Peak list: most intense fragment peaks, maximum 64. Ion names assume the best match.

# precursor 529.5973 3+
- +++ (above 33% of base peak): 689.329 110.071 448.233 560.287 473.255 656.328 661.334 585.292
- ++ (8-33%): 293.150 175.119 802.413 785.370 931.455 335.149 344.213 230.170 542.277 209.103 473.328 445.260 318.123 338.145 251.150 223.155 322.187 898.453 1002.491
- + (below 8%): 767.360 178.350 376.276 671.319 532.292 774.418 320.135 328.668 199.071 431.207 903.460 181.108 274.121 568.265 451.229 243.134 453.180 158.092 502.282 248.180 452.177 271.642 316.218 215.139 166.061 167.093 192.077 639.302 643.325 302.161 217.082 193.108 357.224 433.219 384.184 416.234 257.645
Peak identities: 110.071 Imm-H | 158.092 y1-NH3 | 175.119 y1 | 181.108 int AH-CO | 199.071 int ES-H2O | 209.103 int AH | 215.139 int EL-CO | 217.082 int ES | 223.155 int HL-CO | 230.170 tag ion | 243.134 int EL | 251.150 int HL | 274.121 int LC(+57.02) | 293.150 y4 2+ | 316.218 a1 | 318.123 y2-NH3 | 320.135 int EAH-H2O | 322.187 int AHL | 328.668 y5 2+ | 335.149 y2 | 338.145 int EAH | 344.213 b1 | 384.184 y6-H2O 2+ | 431.207 y3-NH3 | 445.260 a2 | 448.233 y3 | 451.229 int LEAH | 473.255 b2 | 532.292 a3 | 542.277 b3-H2O | 560.287 b3 | 568.265 y4-NH3 | 585.292 y4 | 639.302 y5-NH3 | 656.328 y5 | 661.334 a4 | 671.319 b4-H2O | 689.329 b4 | 767.360 y6-H2O | 774.418 a5 | 785.370 y6 | 802.413 b5 | 898.453 y7 | 903.460 a6 | 931.455 b6 | 1002.491 b7
Peptide matches:
1. (+229.16)-NESELEAHLC(+57.02)R, probability 99%
Modified residues: a TMT 6/10/11-plex tag on the N-terminus and carbamidomethylation on C10; Calculated monoisotopic mass: 1585.7721 Da; Mass error: -1.3 ppm; Cleavages seen: 10 of 10; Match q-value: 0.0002; Stretches of unproven order: none

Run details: The study covers Homo sapiens and Mus musculus. Sample conditions: material: patient-derived xenograft tumor; clinical group: ER-positive breast cancer; fraction: 05. Enzyme: trypsin. These are HCD spectra acquired on LTQ Orbitrap.